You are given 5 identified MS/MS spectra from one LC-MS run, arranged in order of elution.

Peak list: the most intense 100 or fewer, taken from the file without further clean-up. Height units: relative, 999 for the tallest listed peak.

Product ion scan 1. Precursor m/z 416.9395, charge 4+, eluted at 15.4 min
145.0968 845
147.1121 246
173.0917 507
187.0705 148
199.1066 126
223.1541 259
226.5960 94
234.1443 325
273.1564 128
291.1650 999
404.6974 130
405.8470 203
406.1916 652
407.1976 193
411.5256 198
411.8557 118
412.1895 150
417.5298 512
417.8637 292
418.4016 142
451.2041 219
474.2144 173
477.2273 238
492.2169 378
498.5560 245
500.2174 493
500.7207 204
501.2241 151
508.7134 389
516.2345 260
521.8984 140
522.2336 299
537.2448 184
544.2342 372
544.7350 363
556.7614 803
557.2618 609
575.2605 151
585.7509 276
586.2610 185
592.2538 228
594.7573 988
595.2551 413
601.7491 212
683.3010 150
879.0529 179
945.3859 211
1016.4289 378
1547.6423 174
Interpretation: TAADKDRGEEDADGSK [high, 99%]
Modifications: none; Chemical formula: C64H105N21O31; Explained intensity: 42%; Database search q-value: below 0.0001; Species: Homo sapiens
Labelled peaks: 147.1121 -> y1, 234.1443 -> y2, 291.1650 -> y3, 406.1916 -> y4, 477.2273 -> y5, 592.2538 -> y6, 521.8984 -> y15 3+, 173.0917 -> b2, 537.2448 -> b10 2+, 594.7573 -> b11 2+, 273.1564 -> y3-H2O, 585.7509 -> b11-H2O 2+, 145.0968 -> a2, 187.0705 -> AD internal, 407.1976 -> y4 M+1, 595.2551 -> b11 2+ M+1

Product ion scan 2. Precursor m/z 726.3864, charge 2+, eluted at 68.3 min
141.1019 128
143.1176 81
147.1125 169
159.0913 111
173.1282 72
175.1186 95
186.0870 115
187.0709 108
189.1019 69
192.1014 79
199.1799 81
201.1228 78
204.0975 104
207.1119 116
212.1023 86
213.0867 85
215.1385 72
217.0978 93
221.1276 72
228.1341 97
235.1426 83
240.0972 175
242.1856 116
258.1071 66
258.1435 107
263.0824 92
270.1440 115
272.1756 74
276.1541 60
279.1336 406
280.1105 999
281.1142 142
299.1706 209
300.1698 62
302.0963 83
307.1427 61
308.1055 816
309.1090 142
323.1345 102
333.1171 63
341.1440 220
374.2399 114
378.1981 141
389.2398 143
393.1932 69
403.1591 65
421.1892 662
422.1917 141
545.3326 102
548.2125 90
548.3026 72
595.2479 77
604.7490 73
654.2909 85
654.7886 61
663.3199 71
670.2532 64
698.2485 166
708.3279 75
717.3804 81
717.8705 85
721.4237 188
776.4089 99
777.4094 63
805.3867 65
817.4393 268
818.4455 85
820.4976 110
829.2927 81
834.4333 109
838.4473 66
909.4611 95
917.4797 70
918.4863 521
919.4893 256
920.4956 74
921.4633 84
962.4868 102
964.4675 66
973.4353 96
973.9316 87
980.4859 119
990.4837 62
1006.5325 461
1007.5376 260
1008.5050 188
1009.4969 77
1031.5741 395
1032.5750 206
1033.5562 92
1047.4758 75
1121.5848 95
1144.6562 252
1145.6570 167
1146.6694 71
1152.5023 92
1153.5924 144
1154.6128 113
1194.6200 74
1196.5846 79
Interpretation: C(cam)FLLTSNAGVIEK [fairly high, 90%]
Modifications: carbamidomethylation on C1; Chemical formula: C64H106N16O20S; Explained intensity: 44%; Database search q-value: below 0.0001; Species: Homo sapiens
Labelled peaks: 147.1125 -> y1, 276.1541 -> y2, 389.2398 -> y3, 545.3326 -> y5, 817.4393 -> y8, 918.4863 -> y9, 1031.5741 -> y10, 1144.6562 -> y11, 308.1055 -> b2, 421.1892 -> b3, 258.1435 -> y2-H2O, 300.1698 -> y6-NH3 2+, 280.1105 -> a2, 393.1932 -> a3, 717.3804 -> p-H2O 2+, 717.8705 -> p-NH3 2+, 228.1341 -> AGV internal, 374.2399 -> FLL internal, 281.1142 -> a2 M+1, 309.1090 -> b2 M+1, 422.1917 -> b3 M+1, 818.4455 -> y8 M+1, 919.4893 -> y9 M+1, 920.4956 -> y9 M+2, 1032.5750 -> y10 M+1, 1145.6570 -> y11 M+1, 1146.6694 -> y11 M+2

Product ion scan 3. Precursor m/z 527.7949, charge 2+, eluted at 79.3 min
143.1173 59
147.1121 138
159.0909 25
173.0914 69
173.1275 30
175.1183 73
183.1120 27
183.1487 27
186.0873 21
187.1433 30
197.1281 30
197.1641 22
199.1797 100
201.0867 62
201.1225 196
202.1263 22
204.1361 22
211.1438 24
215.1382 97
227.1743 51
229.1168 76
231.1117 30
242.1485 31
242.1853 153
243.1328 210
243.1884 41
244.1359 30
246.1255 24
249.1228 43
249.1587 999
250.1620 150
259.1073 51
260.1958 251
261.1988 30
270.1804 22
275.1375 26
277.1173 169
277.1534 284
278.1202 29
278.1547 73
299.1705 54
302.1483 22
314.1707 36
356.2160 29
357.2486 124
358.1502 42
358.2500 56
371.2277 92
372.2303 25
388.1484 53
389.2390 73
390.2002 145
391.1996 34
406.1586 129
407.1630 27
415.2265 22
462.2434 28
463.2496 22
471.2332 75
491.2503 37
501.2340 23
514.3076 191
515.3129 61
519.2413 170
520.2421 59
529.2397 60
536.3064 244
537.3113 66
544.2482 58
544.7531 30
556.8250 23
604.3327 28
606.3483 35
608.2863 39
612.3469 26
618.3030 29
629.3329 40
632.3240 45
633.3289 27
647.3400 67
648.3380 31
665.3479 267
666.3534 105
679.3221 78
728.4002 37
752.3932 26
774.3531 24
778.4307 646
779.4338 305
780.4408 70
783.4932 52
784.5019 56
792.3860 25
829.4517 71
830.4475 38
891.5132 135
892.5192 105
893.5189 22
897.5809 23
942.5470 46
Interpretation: YLIEFELK [high, 99%]
Modifications: none; Chemical formula: C52H79N9O14; Explained intensity: 69%; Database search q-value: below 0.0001; Species: Homo sapiens
Labelled peaks: 147.1121 -> y1, 260.1958 -> y2, 389.2390 -> y3, 536.3064 -> y4, 665.3479 -> y5, 778.4307 -> y6, 891.5132 -> y7, 277.1534 -> b2, 242.1853 -> y2-H2O, 371.2277 -> y3-H2O, 647.3400 -> y5-H2O, 249.1587 -> a2, 199.1797 -> LI-CO internal, 215.1382 -> IE-CO internal, 227.1743 -> LI internal, 243.1328 -> IE internal, 249.1228 -> EF-CO internal, 259.1073 -> EF-H2O internal, 277.1173 -> EF internal, 356.2160 -> LIE internal, 388.1484 -> EFE-H2O internal, 390.2002 -> IEF internal, 406.1586 -> EFE internal, 519.2413 -> IEFE internal, 243.1884 -> y2-H2O M+1, 244.1359 -> IE internal M+1, 250.1620 -> a2 M+1, 261.1988 -> y2 M+1, 278.1202 -> EF internal M+1, 278.1547 -> b2 M+1, 372.2303 -> y3-H2O M+1, 391.1996 -> IEF internal M+1, 407.1630 -> EFE internal M+1, 520.2421 -> IEFE internal M+1, 537.3113 -> y4 M+1, 648.3380 -> y5-H2O M+1, 666.3534 -> y5 M+1, 779.4338 -> y6 M+1, 780.4408 -> y6 M+2, 892.5192 -> y7 M+1, 893.5189 -> y7 M+2

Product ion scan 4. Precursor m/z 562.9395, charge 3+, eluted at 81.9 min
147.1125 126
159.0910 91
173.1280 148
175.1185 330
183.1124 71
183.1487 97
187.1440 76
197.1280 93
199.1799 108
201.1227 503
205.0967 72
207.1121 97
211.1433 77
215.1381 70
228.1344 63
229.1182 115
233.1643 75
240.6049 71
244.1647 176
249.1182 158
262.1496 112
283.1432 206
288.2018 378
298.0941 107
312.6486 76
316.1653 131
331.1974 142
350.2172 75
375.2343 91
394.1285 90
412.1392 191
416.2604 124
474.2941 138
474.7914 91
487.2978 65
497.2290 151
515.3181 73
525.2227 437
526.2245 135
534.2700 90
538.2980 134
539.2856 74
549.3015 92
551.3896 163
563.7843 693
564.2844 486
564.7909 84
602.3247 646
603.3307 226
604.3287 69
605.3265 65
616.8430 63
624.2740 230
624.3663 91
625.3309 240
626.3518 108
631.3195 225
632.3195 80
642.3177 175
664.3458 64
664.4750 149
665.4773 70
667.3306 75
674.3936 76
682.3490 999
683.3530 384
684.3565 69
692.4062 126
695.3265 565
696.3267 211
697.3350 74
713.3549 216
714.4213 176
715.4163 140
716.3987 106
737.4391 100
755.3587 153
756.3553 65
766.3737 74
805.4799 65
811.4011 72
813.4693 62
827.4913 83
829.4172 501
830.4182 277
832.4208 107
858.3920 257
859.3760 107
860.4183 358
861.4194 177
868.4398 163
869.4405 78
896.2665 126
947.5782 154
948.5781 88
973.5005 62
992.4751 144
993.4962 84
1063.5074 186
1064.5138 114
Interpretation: HC(cam)NIVAYFGSYLSR [high, 99%]
Modifications: carbamidomethylation on C2; Chemical formula: C76H111N21O21S; Explained intensity: 37%; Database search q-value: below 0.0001; Species: Homo sapiens
Labelled peaks: 175.1185 -> y1, 262.1496 -> y2, 375.2343 -> y3, 538.2980 -> y4, 625.3309 -> y5, 682.3490 -> y6, 829.4172 -> y7, 992.4751 -> y8, 1063.5074 -> y9, 298.0941 -> b2, 412.1392 -> b3, 525.2227 -> b4, 312.6486 -> b5 2+, 695.3265 -> b6, 858.3920 -> b7, 664.3458 -> y6-H2O, 811.4011 -> y7-H2O, 766.3737 -> y13-H2O 2+, 394.1285 -> b3-H2O, 497.2290 -> a4, 667.3306 -> a6, 526.2245 -> b4 M+1, 683.3530 -> y6 M+1, 684.3565 -> y6 M+2, 696.3267 -> b6 M+1, 697.3350 -> b6 M+2, 830.4182 -> y7 M+1, 1064.5138 -> y9 M+1
Probably mixed in: RQELDAFLAQALSPK/3 at m/z 562.98, with 147.1125 -> y1, 244.1647 -> y2, 331.1974 -> y3, 515.3181 -> y5, 642.3177 -> b5, 713.3549 -> b6, 827.4913 -> y8, 860.4183 -> b7, 973.5005 -> b8

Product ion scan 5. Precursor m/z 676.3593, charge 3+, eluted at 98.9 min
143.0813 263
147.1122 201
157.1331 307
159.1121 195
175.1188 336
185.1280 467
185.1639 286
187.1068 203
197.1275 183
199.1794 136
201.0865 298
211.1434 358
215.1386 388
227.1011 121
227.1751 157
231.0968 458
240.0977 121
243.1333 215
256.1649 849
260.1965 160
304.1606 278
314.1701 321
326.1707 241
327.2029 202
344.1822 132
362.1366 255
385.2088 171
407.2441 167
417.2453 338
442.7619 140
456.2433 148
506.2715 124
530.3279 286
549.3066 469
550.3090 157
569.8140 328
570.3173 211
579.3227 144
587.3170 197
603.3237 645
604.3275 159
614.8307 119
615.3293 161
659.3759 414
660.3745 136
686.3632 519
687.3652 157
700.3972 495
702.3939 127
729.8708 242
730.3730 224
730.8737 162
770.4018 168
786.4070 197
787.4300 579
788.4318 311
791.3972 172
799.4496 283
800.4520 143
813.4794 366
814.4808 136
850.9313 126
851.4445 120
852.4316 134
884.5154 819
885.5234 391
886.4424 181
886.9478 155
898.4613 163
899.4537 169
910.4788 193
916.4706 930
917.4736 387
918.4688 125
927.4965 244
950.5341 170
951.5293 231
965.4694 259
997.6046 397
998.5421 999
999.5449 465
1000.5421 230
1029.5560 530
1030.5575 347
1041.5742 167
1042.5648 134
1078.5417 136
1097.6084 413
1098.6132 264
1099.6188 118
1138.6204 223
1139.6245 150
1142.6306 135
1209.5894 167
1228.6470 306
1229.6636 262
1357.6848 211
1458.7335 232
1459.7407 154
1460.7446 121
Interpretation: AALAEITEMVAQLHGTMIK [high, 99%]
Modifications: none; Chemical formula: C88H151N23O27S2; Explained intensity: 38%; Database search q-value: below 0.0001; Species: Homo sapiens
Labelled peaks: 147.1122 -> y1, 260.1965 -> y2, 549.3066 -> y5, 686.3632 -> y6, 799.4496 -> y7, 927.4965 -> y8, 998.5421 -> y9, 1097.6084 -> y10, 614.8307 -> y11 2+, 1357.6848 -> y12, 1458.7335 -> y13, 729.8708 -> y13 2+, 786.4070 -> y14 2+, 850.9313 -> y15 2+, 886.4424 -> y16 2+, 143.0813 -> b2, 256.1649 -> b3, 327.2029 -> b4, 456.2433 -> b5, 1228.6470 -> b12, 910.4788 -> y8-NH3, 314.1701 -> LAE internal, 326.1707 -> EIT-H2O internal, 344.1822 -> EIT internal, 362.1366 -> TEM internal, 385.2088 -> ALAE internal, 550.3090 -> y5 M+1, 615.3293 -> y11 2+ M+1, 687.3652 -> y6 M+1, 730.3730 -> y13 2+ M+1, 730.8737 -> y13 2+ M+2, 800.4520 -> y7 M+1, 886.9478 -> y16 2+ M+1, 999.5449 -> y9 M+1, 1000.5421 -> y9 M+2, 1098.6132 -> y10 M+1, 1099.6188 -> y10 M+2, 1459.7407 -> y13 M+1, 1460.7446 -> y13 M+2
Probably mixed in: KTSQAALLALLEQELIER/3 at m/z 676.06, with 175.1188 -> y1, 304.1606 -> y2, 417.2453 -> y3, 530.3279 -> y4, 587.3170 -> b6, 700.3972 -> b7, 787.4300 -> y6, 813.4794 -> b8, 884.5154 -> b9, 916.4706 -> y7, 997.6046 -> b10, 1029.5560 -> y8, 1142.6306 -> y9

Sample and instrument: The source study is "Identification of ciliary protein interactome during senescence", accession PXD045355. Sampled organism(s): Homo sapiens. Recorded for this sample: strain: RPTEC/TERT1; material: renal proximal tubular epithelial cells; genotype: APEX2 only; extract: streptavidin enrichment of biotinylated proteins. The sample was digested using trypsin. Spectra were acquired on Q Exactive.